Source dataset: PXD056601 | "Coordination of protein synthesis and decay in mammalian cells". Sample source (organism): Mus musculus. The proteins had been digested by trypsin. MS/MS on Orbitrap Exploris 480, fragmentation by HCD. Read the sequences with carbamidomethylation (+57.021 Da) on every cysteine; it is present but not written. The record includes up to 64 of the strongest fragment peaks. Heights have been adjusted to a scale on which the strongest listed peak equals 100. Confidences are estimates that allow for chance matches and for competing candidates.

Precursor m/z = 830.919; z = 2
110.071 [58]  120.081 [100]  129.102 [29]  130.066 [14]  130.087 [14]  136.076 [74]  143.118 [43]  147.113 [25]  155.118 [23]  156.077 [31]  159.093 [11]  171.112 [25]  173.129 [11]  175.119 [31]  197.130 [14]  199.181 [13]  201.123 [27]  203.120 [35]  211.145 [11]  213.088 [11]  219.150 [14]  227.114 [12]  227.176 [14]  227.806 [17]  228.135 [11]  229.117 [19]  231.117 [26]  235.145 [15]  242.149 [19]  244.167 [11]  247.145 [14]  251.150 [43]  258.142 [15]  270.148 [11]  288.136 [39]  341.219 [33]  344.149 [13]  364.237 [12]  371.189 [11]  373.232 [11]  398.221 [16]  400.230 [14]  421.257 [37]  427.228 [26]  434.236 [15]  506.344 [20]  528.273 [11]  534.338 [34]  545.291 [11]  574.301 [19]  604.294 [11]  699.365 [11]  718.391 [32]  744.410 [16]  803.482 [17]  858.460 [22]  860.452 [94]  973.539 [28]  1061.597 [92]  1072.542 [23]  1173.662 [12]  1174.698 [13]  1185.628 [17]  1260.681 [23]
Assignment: GISSMLDVNGLFSLAH
Probability correct: 99%
Mods: none; Molecular formula: C73H117N19O23S; Theoretical neutral mass: 1659.8290 Da; Share of listed intensity explained: 26%; Bonds covered: 10 of 15; Taxon: Mus musculus; Order not fixed by the main ion series: G1-I2, S4-M5, D7-V8, G10-L11, S13-L14
Fragment annotation:
110.071 [58] [imm(H)]  120.081 [100] [imm(F)]  129.102 [29] [n/a]  130.066 [14] [n/a]  130.087 [14] [n/a]  136.076 [74] [n/a]  143.118 [43] [a2+]  147.113 [25] [n/a]  155.118 [23] [n/a]  156.077 [31] [y1+]  159.093 [11] [n/a]  171.112 [25] [b2+]  173.129 [11] [n/a]  175.119 [31] [n/a]  197.130 [14] [n/a]  199.181 [13] [n/a]  201.123 [27] [n/a]  203.120 [35] [n/a]  211.145 [11] [n/a]  213.088 [11] [n/a]  219.150 [14] [n/a]  227.114 [12] [y2+]  227.176 [14] [n/a]  227.806 [17] [n/a]  228.135 [11] [n/a]  229.117 [19] [n/a]  231.117 [26] [n/a]  235.145 [15] [n/a]  242.149 [19] [n/a]  244.167 [11] [n/a]  247.145 [14] [n/a]  251.150 [43] [n/a]  258.142 [15] [b3+]  270.148 [11] [n/a]  288.136 [39] [n/a]  341.219 [33] [n/a]  344.149 [13] [n/a]  364.237 [12] [n/a]  371.189 [11] [n/a]  373.232 [11] [n/a]  398.221 [16] [n/a]  400.230 [14] [n/a]  421.257 [37] [n/a]  427.228 [26] [y4+]  434.236 [15] [n/a]  506.344 [20] [n/a]  528.273 [11] [n/a]  534.338 [34] [n/a]  545.291 [11] [n/a]  574.301 [19] [y5+]  604.294 [11] [n/a]  699.365 [11] [n/a]  718.391 [32] [n/a]  744.410 [16] [y7+]  803.482 [17] [n/a]  858.460 [22] [y8+]  860.452 [94] [n/a]  973.539 [28] [n/a]  1061.597 [92] [n/a]  1072.542 [23] [y10+]  1173.662 [12] [n/a]  1174.698 [13] [n/a]  1185.628 [17] [y11+]  1260.681 [23] [n/a]